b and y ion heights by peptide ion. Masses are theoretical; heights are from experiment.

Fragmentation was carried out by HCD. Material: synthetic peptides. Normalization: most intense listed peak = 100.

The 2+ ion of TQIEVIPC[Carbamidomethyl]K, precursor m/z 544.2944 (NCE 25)
147.1128	7	y1
230.1135	97	b2
307.1435	3	y2
343.1976	16	b3
404.1962	70	y3
429.7413	3	y7^2+
472.2402	10	b4
493.7706	3	y8^2+
517.2803	18	y4
571.3086	10	b5
616.3487	15	y5
684.3926	6	b6
745.3913	46	y6
858.4753	100	y7
941.4761	2	b8

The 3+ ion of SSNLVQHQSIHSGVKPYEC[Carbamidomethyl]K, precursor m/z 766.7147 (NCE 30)
147.1128	8	y1
175.0713	9	b2
289.1143	58	b3
307.1435	57	y2
402.1983	74	b4
436.1860	6	y3
501.2667	21	b5
534.2631	10	y9^2+
602.7926	33	y10^2+
616.3126	21	b11^2+
659.3347	8	y11^2+
659.8286	8	b12^2+
688.3393	18	b13^2+
696.3021	94	y5
737.8735	17	b14^2+
766.8799	68	y13^2+
801.9210	10	b15^2+
824.3971	21	y6
835.4094	76	y14^2+
899.4387	54	y15^2+
948.9729	100	y16^2+
980.4870	17	y8
981.4749	22	b9
996.5003	30	b18^2+
1005.5149	19	y17^2+
1062.5364	21	y18^2+
1067.5190	38	y9
1094.5588	10	b10
1204.5779	17	y10

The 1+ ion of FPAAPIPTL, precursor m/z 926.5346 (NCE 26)
245.1284	3	b2
316.1656	5	b3
330.2024	52	y3
387.2027	21	b4
484.2554	12	b5
540.3392	37	y5
597.3395	100	b6
611.3763	9	y6
682.4134	1	y7
694.3923	2	b7
779.4662	4	y8
795.4399	5	b8

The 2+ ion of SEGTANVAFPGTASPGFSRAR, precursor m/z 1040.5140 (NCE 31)
175.1190	39	y1
217.0819	10	b2
246.1561	11	y2
274.1034	7	b3
375.1510	7	b4
446.1881	11	b5
553.7887	6	y11^2+
560.2311	14	b6
602.3151	47	y12^2+
659.2995	29	b7
675.8493	16	y13^2+
711.3679	26	y14^2+
730.3366	17	b8
760.9020	19	y15^2+
790.4318	31	y7
817.9235	13	y16^2+
853.4421	16	y17^2+
877.4050	17	b9
932.4766	100	y19^2+
948.5010	13	y9
996.9979	9	y20^2+
1203.6229	84	y12
1290.5961	9	b14
1350.6913	29	y13
1421.7284	23	y14

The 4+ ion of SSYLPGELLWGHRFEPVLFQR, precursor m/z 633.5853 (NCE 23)
175.0713	8	b2
338.1347	10	b3
451.2187	4	b4
662.0233	1	y16^3+
693.3755	3	y11^2+
694.3741	79	y17^3+
694.6984	100	b18^3+
732.0688	16	y18^3+
786.4152	22	y12^2+
815.4340	1	y20^3+
842.9572	2	y13^2+
1041.0576	4	y17^2+
1041.5439	6	b18^2+

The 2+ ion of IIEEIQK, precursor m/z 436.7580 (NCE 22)
147.1128	2	y1
227.1754	23	b2
275.1714	3	y2
356.2180	1	b3
380.2160	3	y6^2+
388.2554	3	y3
485.2606	2	b4
517.2980	6	y4
646.3406	100	y5
759.4247	32	y6

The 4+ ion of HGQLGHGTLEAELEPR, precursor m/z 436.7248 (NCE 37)
136.5895	2	y2^2+
175.1190	29	y1
195.0876	13	b2
272.1717	100	y2
315.6590	17	b6^2+
323.1462	5	b3
344.1697	30	b7^2+
394.6935	50	b8^2+
401.2143	16	y3
436.2303	5	b4
451.2356	12	b9^2+
493.2518	14	b5
514.2984	32	y4
515.7569	19	b10^2+
529.2798	2	y9^2+
551.2755	6	b11^2+
626.3200	3	y11^2+
630.3107	5	b6
643.3409	10	y5
687.3322	2	b7
714.3781	5	y6
788.3798	4	b8
901.4639	1	b9